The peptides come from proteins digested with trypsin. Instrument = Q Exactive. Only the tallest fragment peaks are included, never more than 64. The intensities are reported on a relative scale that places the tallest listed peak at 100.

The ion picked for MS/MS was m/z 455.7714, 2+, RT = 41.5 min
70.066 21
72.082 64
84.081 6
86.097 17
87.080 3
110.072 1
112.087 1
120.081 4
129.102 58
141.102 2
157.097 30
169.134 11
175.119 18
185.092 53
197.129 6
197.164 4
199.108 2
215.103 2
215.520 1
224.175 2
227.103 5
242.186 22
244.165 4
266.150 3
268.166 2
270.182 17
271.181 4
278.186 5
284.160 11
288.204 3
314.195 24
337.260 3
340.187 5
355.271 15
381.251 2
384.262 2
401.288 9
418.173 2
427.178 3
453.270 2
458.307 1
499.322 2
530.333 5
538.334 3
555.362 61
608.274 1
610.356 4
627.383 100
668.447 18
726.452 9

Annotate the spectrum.
175.119 is y1, 288.204 is y2, 401.288 is y3, 530.333 is y4, 627.383 is y5, 314.195 is y5++, 726.452 is y6, 185.092 is b2, 284.160 is b3, 384.262 is y3-NH3, 610.356 is y5-NH3, 266.150 is b3-H2O, 157.097 is a2, 169.134 is internal PV-CO, 197.129 is internal PV, 199.108 is internal PE-CO, 227.103 is internal PE, 340.187 is internal PEL, 453.270 is internal PELL, 70.066 is imm(P), 72.082 is imm(V), 86.097 is imm(L/I), 112.087 is imm(R-NH3)

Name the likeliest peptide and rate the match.
SPVPELLR (secure, 99%)